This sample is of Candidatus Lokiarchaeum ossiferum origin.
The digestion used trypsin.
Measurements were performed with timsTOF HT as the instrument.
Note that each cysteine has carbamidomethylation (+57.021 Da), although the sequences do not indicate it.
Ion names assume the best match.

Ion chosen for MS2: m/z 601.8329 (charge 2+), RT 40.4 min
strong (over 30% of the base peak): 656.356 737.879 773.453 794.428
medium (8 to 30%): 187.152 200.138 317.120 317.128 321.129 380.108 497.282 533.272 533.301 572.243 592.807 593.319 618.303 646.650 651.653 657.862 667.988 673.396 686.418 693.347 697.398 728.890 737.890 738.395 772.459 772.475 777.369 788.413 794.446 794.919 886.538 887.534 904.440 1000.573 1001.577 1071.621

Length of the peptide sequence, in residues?
Residues: 11.

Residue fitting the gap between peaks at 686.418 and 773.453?
The separation is 87.035, consistent with serine (S) at residue mass 87.032.

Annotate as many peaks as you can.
[(317.128, "b(3)"), (593.319, "p-NH3 2+"), (686.418, "y(6)"), (773.453, "y(7)"), (886.538, "y(8)"), (1000.573, "y(9)"), (1071.621, "y(10)")]

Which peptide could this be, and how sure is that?
MANLSQQLGIK
P(correct): 0.99

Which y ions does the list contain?
y6, y7, y8, y9 and y10.

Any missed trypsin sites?
Missed cleavages: none.